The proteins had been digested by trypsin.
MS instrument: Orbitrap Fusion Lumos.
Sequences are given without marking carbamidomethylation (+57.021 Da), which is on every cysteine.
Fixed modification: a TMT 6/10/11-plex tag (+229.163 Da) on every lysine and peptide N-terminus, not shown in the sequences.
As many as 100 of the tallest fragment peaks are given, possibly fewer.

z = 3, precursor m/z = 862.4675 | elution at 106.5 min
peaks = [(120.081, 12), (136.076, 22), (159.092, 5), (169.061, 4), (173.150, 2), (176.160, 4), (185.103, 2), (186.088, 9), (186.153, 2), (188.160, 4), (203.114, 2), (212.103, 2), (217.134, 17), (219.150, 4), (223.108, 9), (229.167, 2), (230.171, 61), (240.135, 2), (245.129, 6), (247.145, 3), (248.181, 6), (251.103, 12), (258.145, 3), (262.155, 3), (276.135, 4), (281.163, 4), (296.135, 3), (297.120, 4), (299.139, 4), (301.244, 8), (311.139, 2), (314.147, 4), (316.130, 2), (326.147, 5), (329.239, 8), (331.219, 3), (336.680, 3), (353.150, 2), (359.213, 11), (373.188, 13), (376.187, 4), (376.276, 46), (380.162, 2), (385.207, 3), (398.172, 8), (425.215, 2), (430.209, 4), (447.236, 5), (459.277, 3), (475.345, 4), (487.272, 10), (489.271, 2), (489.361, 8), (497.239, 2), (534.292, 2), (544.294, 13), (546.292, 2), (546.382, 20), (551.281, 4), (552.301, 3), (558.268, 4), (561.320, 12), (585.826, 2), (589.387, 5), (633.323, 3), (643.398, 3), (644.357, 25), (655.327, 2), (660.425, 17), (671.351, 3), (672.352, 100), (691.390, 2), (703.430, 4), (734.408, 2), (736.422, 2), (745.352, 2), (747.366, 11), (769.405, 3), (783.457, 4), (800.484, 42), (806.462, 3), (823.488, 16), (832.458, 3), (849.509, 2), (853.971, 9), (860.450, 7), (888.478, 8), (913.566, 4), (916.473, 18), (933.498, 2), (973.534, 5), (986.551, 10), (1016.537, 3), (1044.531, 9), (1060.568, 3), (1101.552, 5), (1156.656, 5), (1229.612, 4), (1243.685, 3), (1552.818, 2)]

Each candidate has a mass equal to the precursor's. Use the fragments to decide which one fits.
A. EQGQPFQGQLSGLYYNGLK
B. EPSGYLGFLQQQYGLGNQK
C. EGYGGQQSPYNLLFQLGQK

Candidate A. Matched b and y ions stand at 17 for A, 3 for B and 2 for C.

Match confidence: 0.99
What each peak is:
mz,ion
120.081,imm F
136.076,imm Y
186.088,internal-QG
217.134,internal-PF-CO
230.171,cleaved tag
240.135,internal-LSG-H2O
245.129,internal-PF
258.145,internal-LSG
276.135,internal-FQ
314.147,internal-QGQ
331.219,a1
359.213,b1
373.188,internal-QPF
376.276,y1
430.209,internal-GQPF
459.277,a2
487.272,b2
489.361,y2
497.239,internal-GLYY
544.294,b3
546.382,y3
558.268,internal-PFQGQ
643.398,y4-NH3
644.357,a4
655.327,b4-NH3
660.425,y4
671.351,internal-PFQGQL
672.352,b4
734.408,y11-NH3++
769.405,b5
806.462,y5-NH3
823.488,y5
888.478,a6
916.473,b6
986.551,y6
1016.537,a7
1044.531,b7
1101.552,b8
1156.656,y8
1229.612,b9
1243.685,y9